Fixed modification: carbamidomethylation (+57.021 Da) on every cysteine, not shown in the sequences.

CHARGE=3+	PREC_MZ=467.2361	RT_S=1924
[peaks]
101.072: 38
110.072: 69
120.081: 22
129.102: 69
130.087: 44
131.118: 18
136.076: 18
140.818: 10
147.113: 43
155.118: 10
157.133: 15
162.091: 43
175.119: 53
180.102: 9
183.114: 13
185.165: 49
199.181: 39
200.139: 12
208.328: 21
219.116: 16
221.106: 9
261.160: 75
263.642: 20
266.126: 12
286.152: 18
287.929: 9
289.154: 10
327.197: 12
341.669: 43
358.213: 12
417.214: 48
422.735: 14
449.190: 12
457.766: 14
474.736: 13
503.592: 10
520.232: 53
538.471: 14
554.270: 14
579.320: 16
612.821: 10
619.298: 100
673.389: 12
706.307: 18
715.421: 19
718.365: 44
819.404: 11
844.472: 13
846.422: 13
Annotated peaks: 175.12 (y1) | 449.19 (y3) | 520.23 (y4) | 619.30 (y5) | 718.37 (y6) | 846.42 (y7) | 289.15 (b2) | 417.21 (b3) | 554.27 (b4) | 341.67 (b5++) | 261.16 (a2) | 266.13 (internal QH) | 101.07 (Q immonium) | 110.07 (H immonium) | 136.08 (Y immonium)
Peptide candidates:
1. (+26.02)-VYQHQVVANCR, fairly high
Modifications: an acetaldehyde adduct on the N-terminus
Theoretical neutral mass: 1398.6827 Da
Mass error: +2.7 ppm
Backbone bonds with an ion: 8 of 10
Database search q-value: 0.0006
Organism: Homo sapiens
Residues the ladder does not order: V1-Y2, N9-C10

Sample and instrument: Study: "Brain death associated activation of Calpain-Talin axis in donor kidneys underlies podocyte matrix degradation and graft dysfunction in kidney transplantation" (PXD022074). The specimen is from Homo sapiens. Recorded for this sample: run type: fraction series; material: kidney cortex biopsy, pooled; fraction: gel slice 13. The protein sample was treated with trypsin for digestion. Measurements were performed with Q Exactive HF as the instrument.